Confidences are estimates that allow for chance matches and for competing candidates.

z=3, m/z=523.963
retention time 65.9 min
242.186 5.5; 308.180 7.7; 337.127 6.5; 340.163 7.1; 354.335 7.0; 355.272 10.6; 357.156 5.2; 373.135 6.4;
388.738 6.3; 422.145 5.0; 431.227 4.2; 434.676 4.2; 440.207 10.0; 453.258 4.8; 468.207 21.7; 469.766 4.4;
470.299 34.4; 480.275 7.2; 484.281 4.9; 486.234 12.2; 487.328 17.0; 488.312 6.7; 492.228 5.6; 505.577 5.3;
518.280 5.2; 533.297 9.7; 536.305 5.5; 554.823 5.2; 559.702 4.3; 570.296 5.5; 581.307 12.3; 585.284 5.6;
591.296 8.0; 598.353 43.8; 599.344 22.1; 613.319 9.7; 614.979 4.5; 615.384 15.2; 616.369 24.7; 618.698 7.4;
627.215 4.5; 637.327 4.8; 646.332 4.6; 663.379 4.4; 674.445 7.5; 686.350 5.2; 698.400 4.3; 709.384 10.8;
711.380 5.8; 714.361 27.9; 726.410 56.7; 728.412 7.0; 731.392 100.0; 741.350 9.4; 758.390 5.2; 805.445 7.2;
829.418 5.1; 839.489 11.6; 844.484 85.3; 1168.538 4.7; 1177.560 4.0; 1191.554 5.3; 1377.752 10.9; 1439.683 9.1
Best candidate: KLLDQQLDQELVK, 0.99
Modifications: none | Intensity explained: 56% | Bonds covered: 8 of 12 | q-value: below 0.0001 | Species: Homo sapiens | Neutral mass: 1568.867 Da | Residues the ladder does not order: K1-L2, E10-K13
Labelled peaks:
b2 242.186
b3 355.272
internal-DQE 373.135
b4 470.299
y4 488.312
b5 598.353
y5-NH3 599.344
y5 616.369
b6-NH3 709.384
y6-NH3 714.361
b6 726.410
y6 731.392
b7 839.489
y7 844.484

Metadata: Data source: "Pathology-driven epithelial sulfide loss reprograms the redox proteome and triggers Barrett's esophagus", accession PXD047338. The sample comes from Homo sapiens. Sample conditions: material: esophageal biopsy. The peptides result from digestion with trypsin. Instrument for these spectra: timsTOF Pro 2.